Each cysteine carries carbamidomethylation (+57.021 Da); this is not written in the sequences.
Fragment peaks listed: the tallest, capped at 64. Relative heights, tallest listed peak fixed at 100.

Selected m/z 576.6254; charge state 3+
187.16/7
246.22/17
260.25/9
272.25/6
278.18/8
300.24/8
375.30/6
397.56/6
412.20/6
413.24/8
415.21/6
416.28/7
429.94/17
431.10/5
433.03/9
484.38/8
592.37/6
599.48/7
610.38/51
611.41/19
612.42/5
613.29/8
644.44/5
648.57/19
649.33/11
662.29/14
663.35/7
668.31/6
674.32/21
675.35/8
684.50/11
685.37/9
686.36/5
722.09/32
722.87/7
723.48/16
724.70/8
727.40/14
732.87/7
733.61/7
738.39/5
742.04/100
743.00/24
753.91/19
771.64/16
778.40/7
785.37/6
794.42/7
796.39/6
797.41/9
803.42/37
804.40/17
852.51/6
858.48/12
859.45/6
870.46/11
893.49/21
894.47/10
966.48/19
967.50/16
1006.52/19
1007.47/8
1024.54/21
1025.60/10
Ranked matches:
- N(deam)AVFHDGKPVTAEDVK (confidence 95%)
Modifications: deamidation on N1
Molecular formula: C76H118N20O26
Theoretical neutral mass: 1726.8526 Da
Intensity explained: 37%
Cleavages seen: 8 of 15
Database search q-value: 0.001
Precursor neutral mass: 1726.854 Da
Residues whose order the peaks leave open: N1-A2, H5-K8, T11-E13, V15-K16
Ions assigned:
  246.22 y2
  662.29 y6
  858.48 y8
  429.94 y8++
  648.57 y12++
  722.09 y13++
  771.64 y14++
  187.16 b2
  870.46 b8
  484.38 b9++
  684.50 b13++
  742.04 b14++
  644.44 y6-H2O
  415.21 b4-H2O
  416.28 b4-NH3
  668.31 b6-NH3
  852.51 b8-H2O
  732.87 b14-H2O++
  663.35 y6 isotope
  859.45 y8 isotope

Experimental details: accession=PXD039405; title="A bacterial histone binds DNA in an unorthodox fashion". The digesting enzyme was trypsin. The data were collected using CID fragmentation. Fragment tolerance: 0.5 m/z.